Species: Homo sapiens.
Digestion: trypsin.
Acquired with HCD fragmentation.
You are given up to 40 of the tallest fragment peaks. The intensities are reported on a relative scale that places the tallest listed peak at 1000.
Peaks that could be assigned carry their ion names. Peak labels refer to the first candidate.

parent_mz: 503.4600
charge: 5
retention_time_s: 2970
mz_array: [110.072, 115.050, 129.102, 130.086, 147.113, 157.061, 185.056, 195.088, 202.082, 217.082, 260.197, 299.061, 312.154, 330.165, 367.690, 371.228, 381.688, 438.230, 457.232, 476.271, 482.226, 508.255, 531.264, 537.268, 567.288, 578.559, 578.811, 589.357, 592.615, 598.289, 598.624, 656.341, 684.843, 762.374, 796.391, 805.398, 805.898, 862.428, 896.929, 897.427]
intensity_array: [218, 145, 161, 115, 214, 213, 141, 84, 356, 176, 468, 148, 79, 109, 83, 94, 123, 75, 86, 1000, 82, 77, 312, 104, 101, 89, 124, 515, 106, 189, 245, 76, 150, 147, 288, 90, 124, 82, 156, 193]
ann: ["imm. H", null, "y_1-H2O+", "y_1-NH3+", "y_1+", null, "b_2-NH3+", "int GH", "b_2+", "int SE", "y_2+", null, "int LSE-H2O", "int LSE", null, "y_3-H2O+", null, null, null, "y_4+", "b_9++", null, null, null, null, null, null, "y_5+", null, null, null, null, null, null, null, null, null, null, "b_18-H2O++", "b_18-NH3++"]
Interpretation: SNPGHYLGHLIGHEGPGSLLSELK via the M+1 peak
Certainty: 90%
Formula: C112H174N32O34
Theoretical neutral mass: 2511.2870 Da
Explained intensity: 57%
Bonds covered: 6 of 23
Protein: Insulin-degrading enzyme (IDE, P14735)
Residues: 328-351
Species: Homo sapiens